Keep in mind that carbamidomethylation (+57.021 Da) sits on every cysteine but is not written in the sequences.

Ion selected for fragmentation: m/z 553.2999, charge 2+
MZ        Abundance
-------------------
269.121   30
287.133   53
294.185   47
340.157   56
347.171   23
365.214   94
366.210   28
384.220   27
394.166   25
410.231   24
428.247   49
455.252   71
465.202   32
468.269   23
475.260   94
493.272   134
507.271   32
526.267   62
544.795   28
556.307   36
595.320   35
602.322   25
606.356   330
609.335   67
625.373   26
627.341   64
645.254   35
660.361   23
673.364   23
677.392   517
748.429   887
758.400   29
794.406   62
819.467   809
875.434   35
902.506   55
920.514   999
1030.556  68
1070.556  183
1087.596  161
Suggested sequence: GQTAAALQAFK (confidence 0.99)
Formula: C49H80N14O15
Backbone bonds with an ion: 7 of 10
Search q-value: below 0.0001
Source protein: ATP synthase subunit d, mitochondrial (PDIGIT_LOCUS1398, A0A9W4XE41)
Protein's organism: Periconia digitata
Order taken from the database: G1-Q2, A9-K11
Assigned peaks: b3-H2O = 269.121; b3 = 287.133; b4-H2O = 340.157; int QAF = 347.171; y3 = 365.214; y7-NH3++ = 366.210; int AALQ = 384.220; y8++ = 410.231; y4-H2O = 475.260; y4 = 493.272; b7-H2O = 595.320; y5 = 606.356; y6-NH3 = 660.361; y6 = 677.392; y7 = 748.429; b9-H2O = 794.406; y8 = 819.467; y9-H2O = 902.506; y9 = 920.514; y10-H2O = 1030.556

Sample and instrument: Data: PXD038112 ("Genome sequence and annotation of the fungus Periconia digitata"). The sample was taken from Periconia digitata. Enzyme used for proteolysis: trypsin. The peptides were measured on timsTOF Pro.